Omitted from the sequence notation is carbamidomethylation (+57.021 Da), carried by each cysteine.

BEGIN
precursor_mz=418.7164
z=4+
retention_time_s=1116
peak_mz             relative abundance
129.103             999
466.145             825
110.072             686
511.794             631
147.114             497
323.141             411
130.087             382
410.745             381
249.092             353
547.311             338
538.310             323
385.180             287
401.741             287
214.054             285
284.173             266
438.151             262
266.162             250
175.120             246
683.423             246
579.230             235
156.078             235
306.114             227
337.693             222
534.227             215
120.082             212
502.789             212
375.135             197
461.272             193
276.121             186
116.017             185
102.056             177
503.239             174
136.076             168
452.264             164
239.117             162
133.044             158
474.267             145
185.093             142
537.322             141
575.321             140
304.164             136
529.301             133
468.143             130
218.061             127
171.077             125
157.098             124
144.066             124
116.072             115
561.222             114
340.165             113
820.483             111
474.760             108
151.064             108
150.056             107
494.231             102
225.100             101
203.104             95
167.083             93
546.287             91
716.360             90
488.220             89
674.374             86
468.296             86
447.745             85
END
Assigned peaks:
147.114,y1 +K
284.173,y2 +H
468.296,y4 +AI
683.423,y6 +SK
820.483,y7 +H
410.745,y7^2
461.272,y8^2 +T
511.794,y9^2 +T
547.311,y10^2 +A
249.092,b2 +TM(ox)
306.114,b3 +G
466.145,b4 +C
579.230,b5 +L
129.103,y1-18
130.087,y1-17
266.162,y2-18
401.741,y7-18^2
452.264,y8-18^2
502.789,y9-18^2
538.310,y10-18^2
185.093,b2-64
561.222,b5-18
438.151,a4
203.104,TT internal
218.061,GC internal
225.100,HS internal
239.117,TH internal
340.165,TTH internal
110.072,imm(H)
133.044,imm(C(cam))
Match: TM(ox)GCLATTHSKAIHK (0.99)
Molecular formula: C69H118N22O22S2; Cleavages seen: 11 of 14; From protein: 4-aminobutyrate aminotransferase, mitochondrial (ABAT, P80404); Taxon: Homo sapiens; Measured neutral mass: 1670.836 Da

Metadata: The origin of the sample is Homo sapiens. The protease here was trypsin. Fragmentation by HCD.